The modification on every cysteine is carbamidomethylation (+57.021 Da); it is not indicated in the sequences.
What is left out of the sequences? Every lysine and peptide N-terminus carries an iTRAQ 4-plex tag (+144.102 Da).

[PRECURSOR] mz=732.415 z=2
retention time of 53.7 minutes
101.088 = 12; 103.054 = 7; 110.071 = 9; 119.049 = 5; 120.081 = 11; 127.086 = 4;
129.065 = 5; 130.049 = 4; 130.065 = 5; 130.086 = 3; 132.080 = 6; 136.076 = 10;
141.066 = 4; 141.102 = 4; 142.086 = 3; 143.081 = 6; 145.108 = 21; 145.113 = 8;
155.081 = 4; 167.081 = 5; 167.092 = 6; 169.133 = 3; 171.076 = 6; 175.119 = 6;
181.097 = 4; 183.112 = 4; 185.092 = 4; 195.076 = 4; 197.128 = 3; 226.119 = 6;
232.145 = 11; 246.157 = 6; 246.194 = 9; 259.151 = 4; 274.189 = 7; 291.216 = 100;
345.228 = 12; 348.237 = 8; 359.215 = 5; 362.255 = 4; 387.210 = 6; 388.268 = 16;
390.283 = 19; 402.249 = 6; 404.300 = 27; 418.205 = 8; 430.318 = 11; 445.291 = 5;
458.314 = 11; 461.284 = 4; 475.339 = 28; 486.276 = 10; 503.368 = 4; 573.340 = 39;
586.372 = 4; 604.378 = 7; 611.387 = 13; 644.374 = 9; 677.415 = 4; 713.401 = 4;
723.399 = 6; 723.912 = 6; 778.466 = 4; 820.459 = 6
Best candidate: SLLDASEEAIK (0.99)
Molecular formula: C58[13C]6H110N14[15N]2O22
Explained intensity: 46%
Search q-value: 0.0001
Observed mass: 1462.815 Da
Order not shown by the fragments: S6-E7
Annotation:
291.216,y1
573.340,b4
475.339,y3
404.300,y2
345.228,b2
232.145,b1
430.318,a3
458.314,b3
644.374,b5
274.189,y1-NH3
604.378,y4
820.459,y6
586.372,y4-H2O
713.401,b6-H2O

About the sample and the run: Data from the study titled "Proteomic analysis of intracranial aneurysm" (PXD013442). The sample analysed here came from Homo sapiens. Recorded for this sample: material: brain vessel tissue; groups in itraq mix: control and three intracranial aneurysm subgroups (pooled). The peptides come from proteins digested with trypsin. Spectra from LTQ Orbitrap, fragmentation method HCD.